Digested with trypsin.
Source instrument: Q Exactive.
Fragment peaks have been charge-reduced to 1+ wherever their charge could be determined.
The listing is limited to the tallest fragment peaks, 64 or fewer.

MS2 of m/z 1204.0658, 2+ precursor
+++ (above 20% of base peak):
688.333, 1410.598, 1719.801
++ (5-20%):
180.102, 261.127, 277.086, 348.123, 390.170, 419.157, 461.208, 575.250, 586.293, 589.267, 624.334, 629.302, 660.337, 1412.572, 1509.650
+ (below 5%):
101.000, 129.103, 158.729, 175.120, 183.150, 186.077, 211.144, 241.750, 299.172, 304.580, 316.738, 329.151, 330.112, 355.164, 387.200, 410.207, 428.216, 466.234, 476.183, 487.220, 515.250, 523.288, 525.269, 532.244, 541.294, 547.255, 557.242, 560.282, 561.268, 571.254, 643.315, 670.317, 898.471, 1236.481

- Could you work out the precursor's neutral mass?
  Mass (neutral) 2406.117 Da, computed as (m/z − 1.00728) × 2.

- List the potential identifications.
  IM[Oxidation]EAAGVPIVPGYYGEDQNPDR (confidence 0.99)

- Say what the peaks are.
  175.120 -> y1, 183.150 -> internal PI-CO, 211.144 -> internal PI, 261.127 -> b2, 277.086 -> internal M[Oxidation]E, 299.172 -> internal AAGV, 330.112 -> internal M[Oxidation]EA-H2O, 348.123 -> internal M[Oxidation]EA, 387.200 -> y3, 390.170 -> b3, 419.157 -> internal M[Oxidation]EAA, 461.208 -> b4, 525.269 -> b6-CH4SO, 532.244 -> b5, 561.268 -> a6, 571.254 -> b6-H2O, 589.267 -> b6, 624.334 -> b7-CH4SO, 629.302 -> y5, 660.337 -> a7, 670.317 -> b7-H2O, 688.333 -> b7, 898.471 -> b9, 1410.598 -> y12, 1509.650 -> y13, 1719.801 -> y15

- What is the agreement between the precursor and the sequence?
  Expected m/z 1204.0654; deviation +0.4 ppm.

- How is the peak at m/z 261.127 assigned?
  m/z 261.127 represents b2, namely the first 2 residues (IM), charge 1+.

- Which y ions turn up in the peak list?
  y1, y3, y5, y12, y13 and y15.